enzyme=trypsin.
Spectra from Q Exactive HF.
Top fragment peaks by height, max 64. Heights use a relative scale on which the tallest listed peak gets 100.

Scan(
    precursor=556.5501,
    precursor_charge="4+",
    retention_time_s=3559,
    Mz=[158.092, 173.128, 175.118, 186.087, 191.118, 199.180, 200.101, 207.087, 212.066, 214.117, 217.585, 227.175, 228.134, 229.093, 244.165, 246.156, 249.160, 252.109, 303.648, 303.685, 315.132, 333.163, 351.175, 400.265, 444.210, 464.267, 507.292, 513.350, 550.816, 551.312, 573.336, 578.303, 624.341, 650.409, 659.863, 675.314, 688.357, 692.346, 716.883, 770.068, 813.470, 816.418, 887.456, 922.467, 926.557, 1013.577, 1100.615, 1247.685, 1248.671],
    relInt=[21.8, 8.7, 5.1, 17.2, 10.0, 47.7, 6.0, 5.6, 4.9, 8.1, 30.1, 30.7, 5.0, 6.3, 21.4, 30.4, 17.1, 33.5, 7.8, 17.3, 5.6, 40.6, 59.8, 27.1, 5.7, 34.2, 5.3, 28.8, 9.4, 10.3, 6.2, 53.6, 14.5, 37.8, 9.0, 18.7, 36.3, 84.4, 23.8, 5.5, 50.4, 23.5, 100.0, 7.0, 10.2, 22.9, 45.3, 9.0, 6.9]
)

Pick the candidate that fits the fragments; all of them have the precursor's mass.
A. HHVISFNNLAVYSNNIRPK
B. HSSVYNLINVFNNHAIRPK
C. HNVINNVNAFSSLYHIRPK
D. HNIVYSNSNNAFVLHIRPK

Option C, HNVINNVNAFSSLYHIRPK.

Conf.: firm, 99%
Assignments:
244.17 → y2+
400.27 → y3+
513.35 → y4+
650.41 → y5+
813.47 → y6+
926.56 → y7+
1013.58 → y8+
507.29 → y8++
1100.62 → y9+
550.82 → y9++
1247.69 → y10+
624.34 → y10++
659.86 → y11++
716.88 → y12++
252.11 → b2+
351.18 → b3+
464.27 → b4+
578.30 → b5+
692.35 → b6+
333.16 → b3-H2O+
675.31 → b6-NH3+
887.46 → b8-H2O+
158.09 → internal-NA-CO
186.09 → internal-NA
214.12 → internal-NV
228.13 → internal-IN
229.09 → internal-NN